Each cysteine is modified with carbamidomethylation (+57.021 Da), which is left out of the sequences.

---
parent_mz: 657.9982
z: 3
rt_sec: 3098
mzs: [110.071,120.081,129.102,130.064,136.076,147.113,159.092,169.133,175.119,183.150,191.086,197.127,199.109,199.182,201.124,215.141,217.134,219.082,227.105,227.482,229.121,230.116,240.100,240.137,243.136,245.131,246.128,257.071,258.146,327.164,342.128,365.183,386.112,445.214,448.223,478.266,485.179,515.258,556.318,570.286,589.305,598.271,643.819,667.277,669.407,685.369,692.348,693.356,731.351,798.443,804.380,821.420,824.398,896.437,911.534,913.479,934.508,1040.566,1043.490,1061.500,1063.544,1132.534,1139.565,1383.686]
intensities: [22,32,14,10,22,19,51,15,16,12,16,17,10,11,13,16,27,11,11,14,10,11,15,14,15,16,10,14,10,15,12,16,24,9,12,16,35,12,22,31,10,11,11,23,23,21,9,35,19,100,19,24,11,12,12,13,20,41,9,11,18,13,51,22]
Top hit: MSGSLLPFPEDLGISSHGK
Certainty: almost certain, 99%
Calculated monoisotopic mass: 1970.9772 Da
Bonds covered: 9 of 18
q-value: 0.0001
Species: Bos taurus
Order not fixed by the main ion series: M1-S2, G3-L6, P9-E10, G13-I14, S15-G18
Peak assignments: immonium H at 110.071, immonium F at 120.081, y1-H2O at 129.102, y1 at 147.113, a2 at 191.086, b2 at 219.082, internal GSL at 258.146, internal PED at 342.128, y5 at 515.258, y11^2 at 570.286, b6 at 589.305, y12^2 at 643.819, y7 at 685.369, y13^2 at 692.348, y8 at 798.443, y9-NH3 at 896.437, y9 at 913.479, y11 at 1139.565, y13 at 1383.686
Probably co-isolated: RTLQGLEIELQSQLSMK (3+), giving y3 at 365.183, y4 at 478.266, b5 at 556.318, b6 at 669.407, y6 at 693.356, y7 at 821.420, b8 at 911.534, y8 at 934.508, b9 at 1040.566, y9 at 1063.544

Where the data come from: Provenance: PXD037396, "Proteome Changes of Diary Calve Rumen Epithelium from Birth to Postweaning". The sample was sourced from Bos taurus. Sample conditions: strain: Holstein; material: rumen epithelium. Proteins were subjected to digestion with trypsin. Data were collected with HCD fragmentation on Q Exactive HF.